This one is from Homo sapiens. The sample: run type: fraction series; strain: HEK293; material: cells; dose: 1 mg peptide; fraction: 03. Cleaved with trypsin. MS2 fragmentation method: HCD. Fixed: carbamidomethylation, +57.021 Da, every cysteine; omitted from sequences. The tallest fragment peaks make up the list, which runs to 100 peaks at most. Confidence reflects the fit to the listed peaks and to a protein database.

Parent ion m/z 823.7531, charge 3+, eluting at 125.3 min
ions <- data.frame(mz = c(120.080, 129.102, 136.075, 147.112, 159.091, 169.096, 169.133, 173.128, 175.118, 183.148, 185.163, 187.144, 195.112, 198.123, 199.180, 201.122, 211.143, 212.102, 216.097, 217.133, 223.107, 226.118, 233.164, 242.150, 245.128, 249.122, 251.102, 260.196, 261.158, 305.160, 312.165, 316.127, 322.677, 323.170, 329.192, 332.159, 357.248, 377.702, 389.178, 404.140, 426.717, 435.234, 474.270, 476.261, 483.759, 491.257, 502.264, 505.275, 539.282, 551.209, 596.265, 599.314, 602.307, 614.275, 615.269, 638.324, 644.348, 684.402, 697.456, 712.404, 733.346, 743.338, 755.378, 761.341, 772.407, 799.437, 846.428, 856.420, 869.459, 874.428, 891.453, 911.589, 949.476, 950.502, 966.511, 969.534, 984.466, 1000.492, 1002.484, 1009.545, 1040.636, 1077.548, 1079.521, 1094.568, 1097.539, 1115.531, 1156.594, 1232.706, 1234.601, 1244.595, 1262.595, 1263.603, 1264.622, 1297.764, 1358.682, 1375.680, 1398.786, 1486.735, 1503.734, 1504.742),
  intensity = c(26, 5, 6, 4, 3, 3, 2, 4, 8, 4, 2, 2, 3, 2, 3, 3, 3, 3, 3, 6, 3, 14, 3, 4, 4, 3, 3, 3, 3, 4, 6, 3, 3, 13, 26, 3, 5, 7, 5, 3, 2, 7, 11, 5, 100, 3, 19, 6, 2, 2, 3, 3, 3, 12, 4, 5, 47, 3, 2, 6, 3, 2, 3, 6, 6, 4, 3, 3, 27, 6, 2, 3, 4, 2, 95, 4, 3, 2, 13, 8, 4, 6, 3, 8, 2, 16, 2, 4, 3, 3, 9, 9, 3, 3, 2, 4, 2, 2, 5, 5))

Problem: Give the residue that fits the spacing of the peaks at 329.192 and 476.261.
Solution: With a residue mass of 147.068, phenylalanine (F) matches the gap of 147.069.

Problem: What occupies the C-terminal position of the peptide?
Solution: Arginine [R].

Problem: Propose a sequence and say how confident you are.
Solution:
#1 PFSGLPLSGGSDFLQPPQPAFPGR [almost certain, 99%]

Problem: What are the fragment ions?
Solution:
y1 175.12
y3 329.19
y4 476.26
y6 644.35
y6²⁺ 322.68
y7 772.41
y8 869.46
y8²⁺ 435.23
y9 966.51
y9²⁺ 483.76
y10 1094.57
b2 245.13
b3 332.16
b4 389.18
b5 502.26
b6 599.31
b7 712.40
b8 799.44
b12 1115.53
b13 1262.60
b14 1375.68
b15 1503.73
y3-NH3 312.17
y7-NH3 755.38
y8-NH3²⁺ 426.72
y9-NH3 949.48
y10-NH3 1077.55
b13-H2O 1244.60
a2 217.13
a5 474.27
a7 684.40
a13 1234.60
int PA 169.10
int LS-CO 173.13
int LP-CO 183.15
int PP 195.11
int QP-CO 198.12
int LS 201.12
int LP 211.14
int QP 226.12
int FL-CO 233.16
int LQ 242.15
int FL 261.16
int QPP 323.17
int PPQPA 491.26
int PPQPAF 638.32
imm. F 120.08
b13 13C 1263.60
b15 13C 1504.74

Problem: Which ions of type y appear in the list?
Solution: y1, y3, y4, y6, y7, y8, y9 and y10.

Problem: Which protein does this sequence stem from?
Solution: Coiled-coil domain-containing protein 117 (CCDC117, Q8IWD4), residues 7 to 30.

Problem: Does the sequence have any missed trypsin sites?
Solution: It has none.